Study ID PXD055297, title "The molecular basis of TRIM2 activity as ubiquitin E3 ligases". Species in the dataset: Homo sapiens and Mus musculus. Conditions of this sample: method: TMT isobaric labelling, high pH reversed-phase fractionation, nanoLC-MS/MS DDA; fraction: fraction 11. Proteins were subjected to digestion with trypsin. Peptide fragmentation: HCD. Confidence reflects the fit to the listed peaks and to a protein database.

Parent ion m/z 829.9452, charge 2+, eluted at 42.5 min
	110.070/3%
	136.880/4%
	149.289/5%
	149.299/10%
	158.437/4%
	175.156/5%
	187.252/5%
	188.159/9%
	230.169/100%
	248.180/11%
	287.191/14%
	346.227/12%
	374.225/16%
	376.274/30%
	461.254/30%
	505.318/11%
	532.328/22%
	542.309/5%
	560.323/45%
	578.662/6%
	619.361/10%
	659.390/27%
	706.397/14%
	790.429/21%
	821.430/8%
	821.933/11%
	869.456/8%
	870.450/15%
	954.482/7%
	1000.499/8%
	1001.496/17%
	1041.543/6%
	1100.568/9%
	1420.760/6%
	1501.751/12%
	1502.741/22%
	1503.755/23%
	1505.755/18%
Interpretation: (tmt)-GSSVVMYSNEK(tmt) (almost certain, 99%)
Monoisotopic mass: 1657.8751 Da
Error: +0.4 ppm
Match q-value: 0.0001
Protein: Sphingosine-1-phosphate lyase 1 (Sgpl1, Q8R0X7)
Species: Mus musculus
Matched peaks: 230.169 cleaved tag, 287.191 b1+, 346.227 a2+, 374.225 b2+, 376.274 y1+, 461.254 b3+, 505.318 y2+, 532.328 a4+, 542.309 b4-H2O+, 560.323 b4+, 619.361 y3+, 659.390 b5+, 706.397 y4+, 790.429 b6+, 821.430 precursor-NH3++, 821.933 precursor-NH3++ isotope, 869.456 y5+, 1000.499 y6+